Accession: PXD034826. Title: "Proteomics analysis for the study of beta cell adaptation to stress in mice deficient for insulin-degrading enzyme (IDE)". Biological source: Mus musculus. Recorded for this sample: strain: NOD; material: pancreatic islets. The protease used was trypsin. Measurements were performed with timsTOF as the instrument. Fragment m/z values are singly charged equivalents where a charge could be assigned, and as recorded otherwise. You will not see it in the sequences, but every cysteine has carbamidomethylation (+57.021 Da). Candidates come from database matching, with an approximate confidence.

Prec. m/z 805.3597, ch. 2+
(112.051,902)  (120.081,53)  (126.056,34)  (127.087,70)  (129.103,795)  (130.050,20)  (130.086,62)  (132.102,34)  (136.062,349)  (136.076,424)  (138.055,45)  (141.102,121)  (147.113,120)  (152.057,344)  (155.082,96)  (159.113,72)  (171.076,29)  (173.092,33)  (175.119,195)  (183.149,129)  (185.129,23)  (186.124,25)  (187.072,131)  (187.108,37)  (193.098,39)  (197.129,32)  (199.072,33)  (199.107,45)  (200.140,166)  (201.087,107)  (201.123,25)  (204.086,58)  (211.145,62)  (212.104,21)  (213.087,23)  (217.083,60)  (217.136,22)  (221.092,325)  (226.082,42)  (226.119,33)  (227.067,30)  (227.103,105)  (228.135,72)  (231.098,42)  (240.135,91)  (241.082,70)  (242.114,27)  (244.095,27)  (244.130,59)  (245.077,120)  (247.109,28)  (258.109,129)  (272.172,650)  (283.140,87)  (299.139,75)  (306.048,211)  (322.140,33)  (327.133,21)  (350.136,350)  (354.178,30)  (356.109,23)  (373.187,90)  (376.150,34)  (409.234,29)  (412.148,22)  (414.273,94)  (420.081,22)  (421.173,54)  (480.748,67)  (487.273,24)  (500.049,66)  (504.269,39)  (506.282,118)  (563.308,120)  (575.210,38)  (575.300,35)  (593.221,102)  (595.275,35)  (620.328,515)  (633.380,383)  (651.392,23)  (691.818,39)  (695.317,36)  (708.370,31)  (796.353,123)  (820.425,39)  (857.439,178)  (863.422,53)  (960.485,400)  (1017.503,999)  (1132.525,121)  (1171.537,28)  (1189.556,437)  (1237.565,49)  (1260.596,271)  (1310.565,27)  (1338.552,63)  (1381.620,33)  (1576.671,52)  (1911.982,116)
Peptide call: YGEAGDGPGWGGPHPR
Estimated probability: 0.99
Alternative assignments: none close
Modified residues: none
Formula: C71H96N22O22
Monoisotopic mass: 1608.7070 Da
Precursor mass error: -1.3 ppm
Explained intensity: 50%
Bonds covered: 13 of 15
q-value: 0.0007
From protein: Valine--tRNA ligase (Vars1, Q9Z1Q9)
Residues: 24-39
Protein's organism: Mus musculus
Neutral mass: 1608.705 Da
Order not shown by the fragments: Y1-G2, G9-W10
Assignments:
127.087: internal-GP-CO
136.076: immonium Y
155.082: internal-GP
173.092: internal-EA-CO
175.119: y1
187.072: internal-GE
193.098: a2
201.087: internal-EA
212.104: internal-GPG
221.092: b2
244.095: internal-AGD
258.109: internal-GEA
272.172: y2
322.140: a3
327.133: internal-GDGP
350.136: b3
409.234: y3
421.173: b4
480.748: y9²⁺
506.282: y4
563.308: y5
575.210: b6-H2O
593.221: b6
595.275: y12²⁺
620.328: y6
695.317: y14²⁺
796.353: precursor-H2O²⁺
863.422: y8
960.485: y9
1017.503: y10
1132.525: y11
1171.537: y12-H2O
1189.556: y12
1260.596: y13
1310.565: a14
1338.552: b14